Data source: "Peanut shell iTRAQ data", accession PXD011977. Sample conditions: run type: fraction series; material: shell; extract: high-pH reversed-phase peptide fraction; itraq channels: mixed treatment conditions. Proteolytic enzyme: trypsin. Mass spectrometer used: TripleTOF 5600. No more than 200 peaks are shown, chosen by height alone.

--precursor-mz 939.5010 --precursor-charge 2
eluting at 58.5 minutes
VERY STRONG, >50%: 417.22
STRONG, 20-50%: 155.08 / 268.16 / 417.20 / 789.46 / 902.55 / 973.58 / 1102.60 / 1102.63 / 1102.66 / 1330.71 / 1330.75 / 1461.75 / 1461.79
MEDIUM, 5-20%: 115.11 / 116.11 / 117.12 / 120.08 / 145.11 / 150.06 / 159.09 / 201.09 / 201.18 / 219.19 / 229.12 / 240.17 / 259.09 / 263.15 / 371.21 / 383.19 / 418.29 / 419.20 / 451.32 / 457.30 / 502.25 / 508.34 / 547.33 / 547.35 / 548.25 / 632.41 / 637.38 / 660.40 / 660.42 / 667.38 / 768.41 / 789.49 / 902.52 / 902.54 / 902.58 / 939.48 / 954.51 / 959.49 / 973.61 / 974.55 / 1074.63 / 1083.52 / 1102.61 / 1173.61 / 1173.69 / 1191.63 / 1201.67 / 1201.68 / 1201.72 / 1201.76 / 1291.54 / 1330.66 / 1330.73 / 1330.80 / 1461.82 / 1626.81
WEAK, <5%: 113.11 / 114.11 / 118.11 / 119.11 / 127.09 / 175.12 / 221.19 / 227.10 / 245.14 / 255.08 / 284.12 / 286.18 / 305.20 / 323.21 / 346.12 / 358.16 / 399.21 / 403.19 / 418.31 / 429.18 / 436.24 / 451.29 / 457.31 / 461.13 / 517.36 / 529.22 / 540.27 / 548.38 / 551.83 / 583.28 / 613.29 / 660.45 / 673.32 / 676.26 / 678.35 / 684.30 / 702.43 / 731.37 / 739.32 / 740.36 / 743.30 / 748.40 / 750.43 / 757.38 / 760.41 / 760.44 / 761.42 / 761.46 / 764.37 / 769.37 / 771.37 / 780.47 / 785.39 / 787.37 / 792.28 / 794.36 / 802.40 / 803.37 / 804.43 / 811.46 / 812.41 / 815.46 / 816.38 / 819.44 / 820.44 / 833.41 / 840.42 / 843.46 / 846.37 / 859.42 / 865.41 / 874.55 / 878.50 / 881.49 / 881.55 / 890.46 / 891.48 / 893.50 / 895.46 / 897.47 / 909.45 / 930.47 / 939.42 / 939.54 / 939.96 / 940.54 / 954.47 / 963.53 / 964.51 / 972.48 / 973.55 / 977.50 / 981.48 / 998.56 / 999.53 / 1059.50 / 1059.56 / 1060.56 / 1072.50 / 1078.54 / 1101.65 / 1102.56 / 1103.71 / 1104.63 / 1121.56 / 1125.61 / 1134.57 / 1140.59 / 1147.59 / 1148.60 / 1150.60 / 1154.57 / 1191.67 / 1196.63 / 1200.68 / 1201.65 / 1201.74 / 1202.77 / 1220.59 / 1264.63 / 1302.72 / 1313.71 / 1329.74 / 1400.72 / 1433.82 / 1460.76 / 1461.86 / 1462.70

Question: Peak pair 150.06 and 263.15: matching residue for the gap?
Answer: The peaks are 113.09 apart, matching leucine or isoleucine (L/I) with residue mass 113.08.

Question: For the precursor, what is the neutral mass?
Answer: The neutral mass is 1876.987 Da, from (m/z − 1.00728) × 2.

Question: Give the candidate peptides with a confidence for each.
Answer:
#1 [iTRAQ8plex]-LEIELAEVEMPGLM: almost certain, 99%

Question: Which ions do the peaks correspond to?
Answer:
m/z 113.11: tag reporter
m/z 114.11: tag reporter
m/z 115.11: tag reporter
m/z 116.11: tag reporter
m/z 117.12: tag reporter
m/z 118.11: tag reporter
m/z 119.11: tag reporter
m/z 150.06: y1+
m/z 263.15: y2+
m/z 268.16: internal PGL
m/z 399.21: y4-H2O+
m/z 417.22: y4+
m/z 418.29: b1+
m/z 547.33: b2+
m/z 548.25: y5+
m/z 660.42: b3+
m/z 789.46: b4+
m/z 874.55: a5+
m/z 902.55: b5+
m/z 973.58: b6+
m/z 1074.63: a7+
m/z 1102.63: b7+
m/z 1173.69: a8+
m/z 1201.68: b8+
m/z 1330.75: b9+
m/z 1461.79: b10+

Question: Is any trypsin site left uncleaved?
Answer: No, none.

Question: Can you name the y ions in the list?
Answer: y1, y2, y4 and y5.

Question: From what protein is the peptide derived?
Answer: Adenosylhomocysteinase (Ahy_B03g061767, A0A444ZRU7), residues 27 to 40 (other genes whose proteins hold it: 1).

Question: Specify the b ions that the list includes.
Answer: b1, b2, b3, b4, b5, b6, b7, b8, b9 and b10.